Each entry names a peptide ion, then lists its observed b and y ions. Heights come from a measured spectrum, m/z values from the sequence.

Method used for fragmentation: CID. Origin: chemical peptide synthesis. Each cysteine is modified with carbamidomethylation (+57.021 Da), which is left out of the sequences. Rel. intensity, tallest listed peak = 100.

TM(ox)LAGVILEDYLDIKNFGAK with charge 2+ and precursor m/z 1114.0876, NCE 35
mz[536.283] = 25 y5
mz[589.301] = 17 b6
mz[664.378] = 33 y6
mz[702.385] = 25 b7
mz[777.462] = 75 y7
mz[815.470] = 17 b8
mz[892.489] = 33 y8
mz[897.985] = 25 y16^2
mz[933.504] = 25 y17^2
mz[944.512] = 17 b9
mz[990.046] = 25 y18^2
mz[1005.573] = 25 y9
mz[1041.035] = 8 b19^2
mz[1059.539] = 33 b10
mz[1168.636] = 83 y10
mz[1283.663] = 58 y11
mz[1335.687] = 8 b12
mz[1412.706] = 75 y12
mz[1450.713] = 33 b13
mz[1525.790] = 100 y13
mz[1563.797] = 17 b14
mz[1638.874] = 75 y14
mz[1794.964] = 25 y16

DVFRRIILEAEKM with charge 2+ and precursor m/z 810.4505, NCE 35
mz[278.153] = 2 y2
mz[407.196] = 1 y3
mz[450.774] = 2 b7^2
mz[478.233] = 3 y4
mz[507.316] = 3 b8^2
mz[518.272] = 1 b4
mz[571.838] = 18 b9^2
mz[607.276] = 4 y5
mz[671.878] = 28 b11^2
mz[674.373] = 2 b5
mz[703.403] = 4 y11^2
mz[720.360] = 4 y6
mz[735.925] = 46 b12^2
mz[752.937] = 100 y12^2
mz[787.457] = 3 b6
mz[833.444] = 2 y7
mz[900.541] = 2 b7
mz[946.528] = 3 y8
mz[1013.625] = 2 b8
mz[1102.629] = 2 y9
mz[1142.668] = 3 b9
mz[1342.748] = 1 b11

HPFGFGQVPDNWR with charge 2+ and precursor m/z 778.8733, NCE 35
mz[235.119] = 32 b2
mz[361.198] = 3 y2
mz[382.187] = 1 b3
mz[439.209] = 2 b4
mz[475.241] = 19 y3
mz[484.243] = 1 b9^2
mz[559.773] = 5 y9^2
mz[586.277] = 2 b5
mz[590.268] = 2 y4
mz[643.299] = 12 b6
mz[661.817] = 8 y11^2
mz[687.321] = 26 y5
mz[710.344] = 75 y12^2
mz[771.357] = 77 b7
mz[786.389] = 7 y6
mz[870.426] = 6 b8
mz[914.448] = 4 y7
mz[971.469] = 4 y8
mz[1082.505] = 9 b10
mz[1118.538] = 2 y9
mz[1175.559] = 33 y10
mz[1322.628] = 100 y11
mz[1382.628] = 2 b12
mz[1419.680] = 2 y12

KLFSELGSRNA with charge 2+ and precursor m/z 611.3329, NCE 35
mz[242.186] = 8 b2
mz[360.199] = 4 y3
mz[389.255] = 8 b3
mz[447.231] = 12 y4
mz[476.287] = 5 b4
mz[490.743] = 2 y9^2
mz[504.252] = 54 y5
mz[509.788] = 21 b9^2
mz[547.285] = 3 y10^2
mz[566.809] = 46 b10^2
mz[605.329] = 6 b5
mz[617.337] = 23 y6
mz[718.413] = 24 b6
mz[746.379] = 22 y7
mz[775.435] = 5 b7
mz[833.411] = 52 y8
mz[862.467] = 3 b8
mz[980.480] = 100 y9
mz[1018.568] = 3 b9
mz[1093.564] = 51 y10

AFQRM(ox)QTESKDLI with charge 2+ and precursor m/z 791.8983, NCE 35
mz[488.308] = 7 y4
mz[503.272] = 4 b4
mz[548.248] = 3 b9^2
mz[575.340] = 17 y5
mz[612.296] = 8 b10^2
mz[618.816] = 2 y10^2
mz[650.308] = 7 b5
mz[669.809] = 100 b11^2
mz[682.846] = 6 y11^2
mz[704.383] = 10 y6
mz[726.351] = 91 b12^2
mz[756.380] = 8 y12^2
mz[778.366] = 9 b6
mz[805.430] = 3 y7
mz[879.414] = 15 b7
mz[1008.457] = 41 b8
mz[1080.524] = 2 y9
mz[1095.489] = 20 b9
mz[1223.584] = 6 b10

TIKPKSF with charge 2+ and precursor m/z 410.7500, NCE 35
mz[166.086] = 9 y1
mz[215.139] = 19 b2
mz[253.118] = 15 y2
mz[284.694] = 1 b5^2
mz[303.684] = 15 y5^2
mz[328.211] = 7 b6^2
mz[343.234] = 3 b3
mz[360.226] = 8 y6^2
mz[381.213] = 3 y3
mz[478.266] = 42 y4
mz[568.382] = 19 b5
mz[606.361] = 100 y5
mz[655.414] = 4 b6
mz[719.445] = 2 y6

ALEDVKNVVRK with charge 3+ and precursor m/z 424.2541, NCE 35
mz[185.128] = 12 b2
mz[303.214] = 1 y2
mz[308.200] = 1 y5^2
mz[372.248] = 3 y6^2
mz[402.282] = 5 y3
mz[479.296] = 26 y8^2
mz[501.351] = 1 y4
mz[528.266] = 1 b5
mz[543.817] = 100 y9^2
mz[562.825] = 2 b10^2
mz[600.359] = 11 y10^2
mz[615.394] = 4 y5

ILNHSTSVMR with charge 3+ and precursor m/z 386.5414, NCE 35
mz[175.119] = 3 y1
mz[203.118] = 2 y3^2
mz[227.175] = 12 b2
mz[239.642] = 1 b4^2
mz[246.634] = 3 y4^2
mz[283.158] = 2 b5^2
mz[297.157] = 2 y5^2
mz[306.159] = 9 y2
mz[333.682] = 5 b6^2
mz[341.218] = 4 b3
mz[377.198] = 12 b7^2
mz[405.228] = 8 y3
mz[409.203] = 2 y7^2
mz[466.224] = 100 y8^2
mz[478.277] = 3 b4
mz[492.260] = 12 y4
mz[522.766] = 62 y9^2
mz[593.308] = 3 y5
mz[666.357] = 1 b6
mz[680.340] = 2 y6

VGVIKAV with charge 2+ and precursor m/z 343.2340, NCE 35
mz[118.086] = 5 y1
mz[157.097] = 41 b2
mz[189.123] = 4 y2
mz[215.655] = 2 y4^2
mz[256.166] = 34 b3
mz[265.189] = 35 y5^2
mz[284.694] = 2 b6^2
mz[293.700] = 2 y6^2
mz[317.218] = 18 y3
mz[369.250] = 8 b4
mz[430.302] = 93 y4
mz[497.345] = 3 b5
mz[529.371] = 87 y5
mz[568.382] = 16 b6
mz[586.392] = 100 y6

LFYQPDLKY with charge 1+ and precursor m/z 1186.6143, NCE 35
mz[423.260] = 14 y3
mz[424.223] = 5 b3
mz[538.287] = 4 y4
mz[552.282] = 13 b4
mz[635.340] = 100 y5
mz[649.334] = 2 b5
mz[763.398] = 3 y6
mz[764.361] = 15 b6
mz[877.445] = 56 b7
mz[926.462] = 24 y7
mz[1005.540] = 21 b8
mz[1073.530] = 4 y8